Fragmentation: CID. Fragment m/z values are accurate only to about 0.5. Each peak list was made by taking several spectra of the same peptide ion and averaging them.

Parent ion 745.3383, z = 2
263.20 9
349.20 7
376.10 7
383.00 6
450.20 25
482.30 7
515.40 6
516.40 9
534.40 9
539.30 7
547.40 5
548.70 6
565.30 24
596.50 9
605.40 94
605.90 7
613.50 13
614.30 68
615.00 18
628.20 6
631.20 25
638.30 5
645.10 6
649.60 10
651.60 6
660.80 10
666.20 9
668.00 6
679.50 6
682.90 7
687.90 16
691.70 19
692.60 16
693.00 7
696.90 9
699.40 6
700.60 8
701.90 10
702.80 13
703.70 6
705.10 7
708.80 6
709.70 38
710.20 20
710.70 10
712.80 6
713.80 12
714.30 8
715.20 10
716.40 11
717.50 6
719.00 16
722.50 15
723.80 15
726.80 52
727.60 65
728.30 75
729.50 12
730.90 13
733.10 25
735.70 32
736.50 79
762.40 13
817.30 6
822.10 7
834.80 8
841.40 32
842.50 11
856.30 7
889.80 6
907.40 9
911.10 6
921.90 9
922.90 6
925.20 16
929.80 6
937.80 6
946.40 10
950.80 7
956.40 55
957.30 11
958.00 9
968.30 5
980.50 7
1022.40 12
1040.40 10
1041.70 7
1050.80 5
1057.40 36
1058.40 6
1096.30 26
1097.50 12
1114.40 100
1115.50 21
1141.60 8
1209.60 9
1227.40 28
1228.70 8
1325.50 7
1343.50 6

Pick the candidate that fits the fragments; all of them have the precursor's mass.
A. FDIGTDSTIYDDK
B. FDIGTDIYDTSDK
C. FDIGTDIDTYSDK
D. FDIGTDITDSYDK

Answer: B
Matches among the b and y ions: 14 for A, 20 for B, 17 for C and 14 for D.

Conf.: 0.99
Peak labels: 1114.40 (y10); 605.40 (y11-H2O²⁺); 736.50 (p-H2O²⁺); 728.30 (y6); 614.30 (y11²⁺); 956.40 (y8); 1057.40 (y9); 841.40 (y7); 631.20 (b6-H2O); 450.20 (y4); 565.30 (y5); 1115.50 (y10 iso1); 762.40 (b7); 1022.40 (b9-H2O); 842.50 (y7 iso1); 957.30 (y8 iso1); 1040.40 (b9); 907.40 (b8-H2O); 263.20 (b2); 1141.60 (b10); 376.10 (b3); 349.20 (y3); 1343.50 (b12); 1058.40 (y9 iso1)